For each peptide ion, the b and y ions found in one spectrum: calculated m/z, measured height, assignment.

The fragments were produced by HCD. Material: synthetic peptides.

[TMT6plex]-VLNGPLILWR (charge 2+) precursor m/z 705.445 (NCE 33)
175.119 48 y1
329.239 76 b1
361.198 4 y2
442.323 38 b2
474.282 12 y3
556.366 28 b3
613.387 26 b4
797.503 13 y6
823.524 59 b6
854.525 30 y7
936.608 58 b7
968.568 51 y8
1049.692 55 b8
1081.652 100 y9
1235.771 18 b9

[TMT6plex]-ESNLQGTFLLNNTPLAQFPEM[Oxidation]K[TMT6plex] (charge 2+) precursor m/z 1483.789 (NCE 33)
359.213 14 b1
376.276 24 y1
446.245 4 b2
523.311 11 y2
560.288 16 b3
673.372 26 b4
749.406 100 y4
801.430 61 b5
858.452 16 b6
896.475 38 y5
959.500 34 b7
1024.533 20 y6
1095.571 16 y7
1106.568 30 b8
1219.652 41 b9
1305.707 36 y9
1332.736 32 b10
1406.755 9 y10
1446.779 14 b11
1520.798 6 y11
1560.822 11 b12
1634.841 6 y12
1661.870 13 b13

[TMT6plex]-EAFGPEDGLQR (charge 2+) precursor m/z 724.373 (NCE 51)
175.119 63 y1
303.178 7 y2
359.213 100 b1
416.262 2 y3
430.250 61 b2
473.283 39 y4
577.318 27 b3
588.310 4 y5
634.340 40 b4
860.435 1 b6
871.427 1 y8
975.462 3 b7

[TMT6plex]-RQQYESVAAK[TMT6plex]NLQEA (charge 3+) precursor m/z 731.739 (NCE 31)
219.098 11 y2
347.156 22 y3
467.751 22 b5^2
560.801 56 b7^2
596.320 100 b8^2
630.361 33 y10^2
631.838 44 b9^2
810.467 100 b10^2
867.489 89 b11^2
924.031 100 b12^2
931.541 33 y6
988.060 78 b13^2
1002.578 44 y7
1073.615 33 y8

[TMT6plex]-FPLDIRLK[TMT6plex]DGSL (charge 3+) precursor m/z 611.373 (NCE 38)
377.239 17 b1
486.297 1 b6^2
509.316 17 y7^2
565.858 100 y8^2
587.375 3 b3
702.402 42 b4
728.440 6 y11^2
748.440 1 y5
861.524 2 y6

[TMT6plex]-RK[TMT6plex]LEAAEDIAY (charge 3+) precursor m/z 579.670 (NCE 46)
182.081 100 y1
253.118 14 y2
372.268 4 b2^2
386.271 12 b1
428.810 3 b3^2
493.332 37 b4^2
528.850 22 b5^2
564.369 17 b6^2
628.890 33 b7^2
686.403 65 b8^2
985.656 2 b4
1371.800 5 b8

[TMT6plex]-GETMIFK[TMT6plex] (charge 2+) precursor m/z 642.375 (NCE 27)
287.192 22 b1
376.276 76 y1
416.234 76 b2
517.282 49 b3
523.344 100 y2
636.428 59 y3
648.322 77 b4
761.406 73 b5
767.469 30 y4
868.516 57 y5
908.475 39 b6
997.559 10 y6